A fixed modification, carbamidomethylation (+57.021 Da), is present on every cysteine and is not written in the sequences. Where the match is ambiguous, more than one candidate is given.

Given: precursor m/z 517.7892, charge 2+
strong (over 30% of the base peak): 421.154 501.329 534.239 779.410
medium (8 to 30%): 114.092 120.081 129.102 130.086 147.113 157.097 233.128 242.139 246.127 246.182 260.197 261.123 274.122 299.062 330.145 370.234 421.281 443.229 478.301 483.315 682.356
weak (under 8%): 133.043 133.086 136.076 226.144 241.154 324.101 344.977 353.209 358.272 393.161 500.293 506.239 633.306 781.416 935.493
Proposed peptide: VGVPYCIVK
ID confidence: near certain
Modified residues: only the fixed ones; Precursor mass error: +0.8 ppm; Bonds covered: 6 of 8; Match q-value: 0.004; Measured neutral mass: 1033.564 Da; Order taken from the database: Y5-I7
Peak labels:
y1	147.11
y2	246.18
y5	682.36
y6	779.41
y8	935.49
b2	157.10
y1-NH3	130.09
a2	129.10
internal-PYC	421.15
internal-PYCI	534.24
internal-PYCIV	633.31
imm C(cam)	133.04
imm Y	136.08

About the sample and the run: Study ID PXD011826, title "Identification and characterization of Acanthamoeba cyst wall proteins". Organism: Acanthamoeba castellanii str. Neff. Proteomic identification of cyst wall proteins of Acanthamoeba castellanii from purified mature cyst walls. Biological replicates were digested in solution or in gel with trypsin or chymotrypsin and analysed by LC-MS/MS to identify lectin families. Conditions of this sample: strain: Neff; material: purified mature cyst walls. The peptides result from digestion with trypsin.